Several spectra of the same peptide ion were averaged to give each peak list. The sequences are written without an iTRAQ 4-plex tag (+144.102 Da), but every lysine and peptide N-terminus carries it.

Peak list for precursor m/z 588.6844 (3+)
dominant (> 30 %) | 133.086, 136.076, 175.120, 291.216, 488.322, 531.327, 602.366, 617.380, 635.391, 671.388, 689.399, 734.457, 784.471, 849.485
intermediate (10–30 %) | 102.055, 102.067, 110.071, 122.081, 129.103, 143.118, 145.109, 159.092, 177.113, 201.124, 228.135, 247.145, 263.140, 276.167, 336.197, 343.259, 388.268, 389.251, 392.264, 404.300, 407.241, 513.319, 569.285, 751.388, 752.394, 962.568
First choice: LTTAASLLDVFVLTR
Probability: 99%
Runners-up: none found
Modifications: only the fixed ones
Formula: C78[13C]3H138N19[15N]O23
Share of listed intensity explained: 54%
Bonds covered: 11 of 14
Peak assignments: cleaved tag = 145.109, y1 = 175.120, internal SL = 201.124, internal VF = 247.145, y2 = 276.167, y3 = 389.251, y4 = 488.322, b4-H2O = 513.319, b4 = 531.327, b5 = 602.366, y5 = 635.391, b6-H2O = 671.388, b6 = 689.399, y6 = 734.457, b7-H2O = 784.471, y7 = 849.485, y8 = 962.568

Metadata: Sample: Plasmodium falciparum. MS/MS fragmentation: HCD.